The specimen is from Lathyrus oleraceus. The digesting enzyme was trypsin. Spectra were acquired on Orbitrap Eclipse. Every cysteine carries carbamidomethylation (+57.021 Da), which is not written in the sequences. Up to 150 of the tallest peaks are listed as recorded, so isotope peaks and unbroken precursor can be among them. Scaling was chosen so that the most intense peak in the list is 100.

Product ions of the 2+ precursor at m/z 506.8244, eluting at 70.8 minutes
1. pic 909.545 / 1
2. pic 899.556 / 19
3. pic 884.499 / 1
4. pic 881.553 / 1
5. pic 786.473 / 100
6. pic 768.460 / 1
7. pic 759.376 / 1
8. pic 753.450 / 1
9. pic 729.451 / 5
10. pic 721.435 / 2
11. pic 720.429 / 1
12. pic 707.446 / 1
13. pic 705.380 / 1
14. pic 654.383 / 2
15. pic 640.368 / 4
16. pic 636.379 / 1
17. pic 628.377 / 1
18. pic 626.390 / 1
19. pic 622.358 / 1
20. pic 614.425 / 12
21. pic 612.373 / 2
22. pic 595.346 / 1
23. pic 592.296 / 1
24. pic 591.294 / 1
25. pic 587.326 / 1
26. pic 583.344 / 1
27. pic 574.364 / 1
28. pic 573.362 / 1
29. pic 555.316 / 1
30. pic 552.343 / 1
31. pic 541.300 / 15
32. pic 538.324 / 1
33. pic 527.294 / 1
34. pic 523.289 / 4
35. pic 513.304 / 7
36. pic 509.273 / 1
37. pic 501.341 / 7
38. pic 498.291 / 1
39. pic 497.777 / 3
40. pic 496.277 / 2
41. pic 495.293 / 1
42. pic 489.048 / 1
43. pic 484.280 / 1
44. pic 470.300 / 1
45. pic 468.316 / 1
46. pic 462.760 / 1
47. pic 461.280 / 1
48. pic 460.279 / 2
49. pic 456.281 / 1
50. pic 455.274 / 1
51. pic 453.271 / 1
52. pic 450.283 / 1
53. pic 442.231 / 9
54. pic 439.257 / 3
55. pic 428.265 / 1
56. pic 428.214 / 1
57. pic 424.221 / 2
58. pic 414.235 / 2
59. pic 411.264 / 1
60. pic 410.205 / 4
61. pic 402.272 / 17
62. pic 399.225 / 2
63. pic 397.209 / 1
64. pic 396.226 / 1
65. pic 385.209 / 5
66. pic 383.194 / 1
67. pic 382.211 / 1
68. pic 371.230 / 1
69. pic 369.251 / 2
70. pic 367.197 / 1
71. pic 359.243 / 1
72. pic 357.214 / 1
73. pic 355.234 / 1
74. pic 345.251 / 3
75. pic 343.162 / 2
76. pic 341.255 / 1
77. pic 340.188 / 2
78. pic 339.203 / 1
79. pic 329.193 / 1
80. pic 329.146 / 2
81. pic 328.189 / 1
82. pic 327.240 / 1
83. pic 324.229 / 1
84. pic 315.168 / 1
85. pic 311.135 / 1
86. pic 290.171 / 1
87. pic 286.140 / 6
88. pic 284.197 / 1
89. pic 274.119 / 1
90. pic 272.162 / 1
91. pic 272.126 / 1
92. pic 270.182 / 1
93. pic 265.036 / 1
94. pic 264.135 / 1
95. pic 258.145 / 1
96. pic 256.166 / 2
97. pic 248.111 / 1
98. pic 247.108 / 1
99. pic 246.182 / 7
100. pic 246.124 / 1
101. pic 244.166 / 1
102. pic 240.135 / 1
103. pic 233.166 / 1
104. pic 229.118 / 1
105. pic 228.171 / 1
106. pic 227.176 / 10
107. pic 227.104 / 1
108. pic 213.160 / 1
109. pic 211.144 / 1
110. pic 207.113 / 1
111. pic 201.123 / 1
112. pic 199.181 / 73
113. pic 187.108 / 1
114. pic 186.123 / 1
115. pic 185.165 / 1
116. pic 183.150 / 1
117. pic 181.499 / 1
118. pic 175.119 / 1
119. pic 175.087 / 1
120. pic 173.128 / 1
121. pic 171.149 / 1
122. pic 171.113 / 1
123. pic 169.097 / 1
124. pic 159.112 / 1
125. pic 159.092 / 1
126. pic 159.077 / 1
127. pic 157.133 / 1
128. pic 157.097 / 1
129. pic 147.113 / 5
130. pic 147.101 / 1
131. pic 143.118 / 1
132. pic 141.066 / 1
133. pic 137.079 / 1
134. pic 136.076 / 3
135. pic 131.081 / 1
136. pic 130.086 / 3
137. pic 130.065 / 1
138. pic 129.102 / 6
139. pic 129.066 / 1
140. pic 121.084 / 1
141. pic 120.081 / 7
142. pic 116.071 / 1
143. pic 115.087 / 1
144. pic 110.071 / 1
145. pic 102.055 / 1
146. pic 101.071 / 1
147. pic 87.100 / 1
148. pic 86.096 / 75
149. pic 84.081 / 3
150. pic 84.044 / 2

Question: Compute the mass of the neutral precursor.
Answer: (m/z − 1.00728) × 2 = 1011.634 Da.

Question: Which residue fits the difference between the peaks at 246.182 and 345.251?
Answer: The step is 99.069; valine (V) has residue mass 99.068 and matches it.

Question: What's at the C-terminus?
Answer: Lysine (K).

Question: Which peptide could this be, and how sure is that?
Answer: IIGDLVGVVK (confident)

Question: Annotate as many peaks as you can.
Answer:
147.113  y1
246.182  y2
345.251  y3
402.272  y4
501.341  y5
614.425  y6
729.451  y7
786.473  y8
899.556  y9
450.283  y9^2
227.176  b2
284.197  b3
399.225  b4
129.102  y1-H2O
130.086  y1-NH3
228.171  y2-H2O
327.240  y3-H2O
768.460  y8-H2O
881.553  y9-H2O
199.181  a2
371.230  a4
143.118  internal-IG-CO
157.097  internal-VG
171.113  internal-IG
185.165  internal-LV-CO
201.123  internal-DL-CO
213.160  internal-LV
229.118  internal-DL
256.166  internal-VGV
270.182  internal-LVG
286.140  internal-IGD
328.189  internal-DLV
355.234  internal-VGVV
369.251  internal-LVGV
385.209  internal-GDLV
84.081  Imm-K-NH3
86.096  Imm-L/I
87.100  Imm-L/I 13C

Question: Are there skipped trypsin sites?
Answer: Zero.